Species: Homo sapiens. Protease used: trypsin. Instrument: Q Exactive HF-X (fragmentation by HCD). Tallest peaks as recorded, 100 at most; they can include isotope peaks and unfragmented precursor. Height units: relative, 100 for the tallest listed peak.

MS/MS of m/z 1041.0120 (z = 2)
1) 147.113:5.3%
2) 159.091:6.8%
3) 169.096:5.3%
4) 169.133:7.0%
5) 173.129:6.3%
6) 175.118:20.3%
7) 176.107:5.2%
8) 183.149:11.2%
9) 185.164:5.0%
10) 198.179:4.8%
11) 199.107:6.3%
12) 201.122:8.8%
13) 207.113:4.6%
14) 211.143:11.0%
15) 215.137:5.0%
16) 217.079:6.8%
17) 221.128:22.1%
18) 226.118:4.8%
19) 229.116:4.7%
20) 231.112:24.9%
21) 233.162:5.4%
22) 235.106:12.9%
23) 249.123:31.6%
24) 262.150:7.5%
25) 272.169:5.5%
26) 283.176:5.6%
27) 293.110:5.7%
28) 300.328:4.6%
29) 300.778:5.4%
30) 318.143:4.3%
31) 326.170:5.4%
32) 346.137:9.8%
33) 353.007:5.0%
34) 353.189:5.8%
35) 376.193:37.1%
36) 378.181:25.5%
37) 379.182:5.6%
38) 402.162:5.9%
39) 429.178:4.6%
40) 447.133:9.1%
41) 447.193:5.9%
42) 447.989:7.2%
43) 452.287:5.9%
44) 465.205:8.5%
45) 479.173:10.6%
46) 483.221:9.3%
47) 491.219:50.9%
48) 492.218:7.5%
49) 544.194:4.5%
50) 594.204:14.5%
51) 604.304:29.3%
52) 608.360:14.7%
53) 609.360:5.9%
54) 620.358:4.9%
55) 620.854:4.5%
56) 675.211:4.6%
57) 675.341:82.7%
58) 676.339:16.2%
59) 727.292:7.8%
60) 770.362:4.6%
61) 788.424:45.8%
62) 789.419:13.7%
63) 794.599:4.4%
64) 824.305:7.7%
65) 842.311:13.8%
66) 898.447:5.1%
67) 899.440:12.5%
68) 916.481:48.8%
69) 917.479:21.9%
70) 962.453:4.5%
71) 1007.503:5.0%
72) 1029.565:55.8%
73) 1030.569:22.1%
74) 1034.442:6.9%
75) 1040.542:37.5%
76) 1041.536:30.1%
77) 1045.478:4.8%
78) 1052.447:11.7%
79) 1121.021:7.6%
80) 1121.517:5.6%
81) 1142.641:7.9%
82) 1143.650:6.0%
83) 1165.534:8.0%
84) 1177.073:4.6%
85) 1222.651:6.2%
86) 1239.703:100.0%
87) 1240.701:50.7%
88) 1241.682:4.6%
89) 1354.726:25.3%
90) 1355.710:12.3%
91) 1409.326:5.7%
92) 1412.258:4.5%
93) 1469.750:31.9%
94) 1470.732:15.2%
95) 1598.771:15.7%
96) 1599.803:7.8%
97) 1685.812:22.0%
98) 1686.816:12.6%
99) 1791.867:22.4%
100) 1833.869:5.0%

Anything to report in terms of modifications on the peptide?
No modifications to list.

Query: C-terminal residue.
Arginine, written R.

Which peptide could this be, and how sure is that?
- FTFSEDDPILQIAIDNSR 99%

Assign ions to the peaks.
[(1239.703, "y11"), (675.341, "y6"), (1029.565, "y9"), (491.219, "y4"), (1240.701, "y11 13C"), (916.481, "y8"), (788.424, "y7"), (376.193, "y3"), (1469.750, "y13"), (249.123, "b2"), (604.304, "y5"), (378.181, "b3-H2O"), (1354.726, "y12"), (231.112, "b2-H2O"), (221.128, "a2"), (1030.569, "y9 13C"), (1685.812, "y15"), (917.479, "y8 13C"), (175.118, "y1"), (676.339, "y6 13C"), (842.311, "b7"), (235.106, "int(FS)"), (1686.816, "y15 13C"), (1052.447, "b9"), (183.149, "int(PI-CO)"), (211.143, "int(PI)"), (479.173, "int(FSED)"), (483.221, "b4"), (447.133, "int(SEDD)"), (201.122, "int(ID-CO)"), (1165.534, "b10"), (1142.641, "y10"), (727.292, "b6"), (824.305, "b7-H2O"), (262.150, "y2"), (492.218, "y4 13C"), (1034.442, "b9-H2O"), (217.079, "int(SE)"), (1143.650, "y10 13C"), (452.287, "int(PILQ)"), (379.182, "b3-H2O 13C"), (326.170, "int(DPI)"), (620.358, "y11++"), (229.116, "int(ID)"), (207.113, "int(FS-CO)"), (620.854, "y11++ 13C")]